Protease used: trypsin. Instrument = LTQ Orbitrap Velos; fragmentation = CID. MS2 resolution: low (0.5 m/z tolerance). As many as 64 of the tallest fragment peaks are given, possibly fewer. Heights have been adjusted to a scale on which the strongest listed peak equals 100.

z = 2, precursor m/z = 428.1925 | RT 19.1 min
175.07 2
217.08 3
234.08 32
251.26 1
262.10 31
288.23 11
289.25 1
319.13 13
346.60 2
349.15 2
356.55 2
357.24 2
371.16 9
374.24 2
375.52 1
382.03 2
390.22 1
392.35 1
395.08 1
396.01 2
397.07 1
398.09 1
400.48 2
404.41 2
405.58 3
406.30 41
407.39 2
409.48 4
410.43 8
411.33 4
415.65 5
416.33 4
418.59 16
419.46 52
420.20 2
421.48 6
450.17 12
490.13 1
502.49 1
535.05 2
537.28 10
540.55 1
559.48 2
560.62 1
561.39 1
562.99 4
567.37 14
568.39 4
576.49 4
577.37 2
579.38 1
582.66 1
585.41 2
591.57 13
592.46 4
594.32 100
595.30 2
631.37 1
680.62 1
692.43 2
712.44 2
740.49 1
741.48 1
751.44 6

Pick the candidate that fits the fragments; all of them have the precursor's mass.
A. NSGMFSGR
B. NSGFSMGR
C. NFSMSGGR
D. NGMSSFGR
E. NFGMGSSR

E. Number of matched b and y ions: 7 for A, 5 for B, 8 for C, 5 for D and 10 for E.

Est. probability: 0.99
Peak identities:
a2 234.08
b2 or y2 262.10
b3 319.13
y3 349.15
y7²⁺ 371.16
y4 406.30
y4 iso1 407.39
prec-H2O²⁺ 419.46
b4 450.17
y5 537.28
y6 594.32
y6 iso1 595.30